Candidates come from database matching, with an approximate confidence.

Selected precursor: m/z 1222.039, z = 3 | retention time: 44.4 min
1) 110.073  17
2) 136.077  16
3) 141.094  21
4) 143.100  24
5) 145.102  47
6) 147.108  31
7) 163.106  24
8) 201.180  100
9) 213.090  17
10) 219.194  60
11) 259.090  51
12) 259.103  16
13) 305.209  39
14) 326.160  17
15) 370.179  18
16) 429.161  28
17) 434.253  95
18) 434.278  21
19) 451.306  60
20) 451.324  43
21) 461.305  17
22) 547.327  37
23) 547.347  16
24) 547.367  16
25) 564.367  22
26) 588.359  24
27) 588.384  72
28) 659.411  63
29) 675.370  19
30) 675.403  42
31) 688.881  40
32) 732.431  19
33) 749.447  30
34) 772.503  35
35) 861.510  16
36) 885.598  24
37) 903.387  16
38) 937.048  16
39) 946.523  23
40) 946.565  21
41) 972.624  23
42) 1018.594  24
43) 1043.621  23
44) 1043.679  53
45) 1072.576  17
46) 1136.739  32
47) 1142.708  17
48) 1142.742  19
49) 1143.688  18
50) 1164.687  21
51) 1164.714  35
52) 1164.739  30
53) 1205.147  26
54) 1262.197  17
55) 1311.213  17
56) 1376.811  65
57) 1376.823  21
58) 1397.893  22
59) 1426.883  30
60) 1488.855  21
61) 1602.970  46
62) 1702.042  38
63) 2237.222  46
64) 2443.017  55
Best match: [+304.2054]-ELQGK[+304.2054]PDLIVGNYSDGNIVASLLAHK[+304.2054] - 99%
Mods: an iTRAQ 8-plex tag on the N-terminus, an iTRAQ 8-plex tag on K5 and an iTRAQ 8-plex tag on K26
Monoisotopic mass: 3663.0764 Da
Share of listed intensity explained: 42%
Cleavages seen: 20 of 25
Measured neutral mass: 3663.095 Da
Residues the ladder does not order: P6-D7, G11-N12, S14-D15, G16-N17
Peak identities:
m/z 110.073: imm(H)
m/z 136.077: imm(Y)
m/z 434.253: b1
m/z 451.324: y1
m/z 547.347: b2
m/z 588.384: y2
m/z 659.411: y3
m/z 675.403: b3
m/z 732.431: b4
m/z 772.503: y4
m/z 885.598: y5
m/z 937.048: b12 2+
m/z 972.624: y6
m/z 1018.594: b13 2+
m/z 1043.679: y7
m/z 1136.739: a5
m/z 1142.708: y8
m/z 1164.714: b5
m/z 1205.147: b17 2+
m/z 1311.213: b19 2+
m/z 1376.811: b7
m/z 1426.883: y11
m/z 1602.970: b9
m/z 1702.042: b10

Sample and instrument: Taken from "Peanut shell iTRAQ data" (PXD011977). The sample originates from Arachis hypogaea. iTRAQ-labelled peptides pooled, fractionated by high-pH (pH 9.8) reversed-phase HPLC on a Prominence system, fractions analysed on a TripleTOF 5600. Enzymatic digestion was performed using trypsin. Mass spectrometer used: TripleTOF 5600.